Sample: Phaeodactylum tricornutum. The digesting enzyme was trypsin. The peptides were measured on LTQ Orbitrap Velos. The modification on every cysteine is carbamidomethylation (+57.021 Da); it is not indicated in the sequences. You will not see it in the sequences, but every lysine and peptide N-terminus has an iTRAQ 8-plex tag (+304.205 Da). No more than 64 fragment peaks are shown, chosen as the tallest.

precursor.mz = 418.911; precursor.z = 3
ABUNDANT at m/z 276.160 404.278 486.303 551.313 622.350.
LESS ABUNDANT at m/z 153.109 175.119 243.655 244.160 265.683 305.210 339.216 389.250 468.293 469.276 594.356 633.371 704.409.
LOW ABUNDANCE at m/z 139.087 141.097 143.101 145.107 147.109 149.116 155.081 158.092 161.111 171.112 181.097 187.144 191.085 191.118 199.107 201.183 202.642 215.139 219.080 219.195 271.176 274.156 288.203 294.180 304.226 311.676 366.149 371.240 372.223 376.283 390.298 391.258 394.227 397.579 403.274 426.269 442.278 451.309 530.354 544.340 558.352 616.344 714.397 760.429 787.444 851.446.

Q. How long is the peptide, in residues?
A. 8 residues in total.

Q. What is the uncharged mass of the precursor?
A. It is 1253.711 Da, since (m/z − 1.00728) × 3 gives that value.

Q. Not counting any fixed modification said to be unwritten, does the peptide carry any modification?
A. Yes, report oxidation on M2.

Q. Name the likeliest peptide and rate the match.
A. VM[+15.9949]AFPTLR
Est. probability: 99%
Close rivals: none

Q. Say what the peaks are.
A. 158.09 y1-NH3 | 171.11 internal PT-CO | 175.12 y1 | 181.10 internal PT-H2O | 187.14 internal TL-CO | 191.09 internal M[+15.9949]A-CO | 199.11 internal PT | 215.14 internal TL | 219.08 internal M[+15.9949]A | 243.66 y4(2+) | 271.18 y2-NH3 | 288.20 y2 | 305.21 cleaved tag | 366.15 internal M[+15.9949]AF | 371.24 y3-H2O | 372.22 y3-NH3 | 376.28 a1 | 389.25 y3 | 397.58 prec-CH4SO(3+) | 404.28 b1 | 468.29 y4-H2O | 469.28 y4-NH3 | 486.30 y4 | 551.31 b2 | 558.35 b3-CH4SO | 594.36 a3 | 616.34 y5-NH3 | 622.35 b3 | 633.37 y5 | 704.41 y6 | 787.44 y7-CH4SO | 851.45 y7

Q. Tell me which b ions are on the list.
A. b1, b2 and b3.

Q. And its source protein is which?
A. Thioredoxin domain-containing protein (PHATRDRAFT_14990, B7G7A0), residues 211 to 218.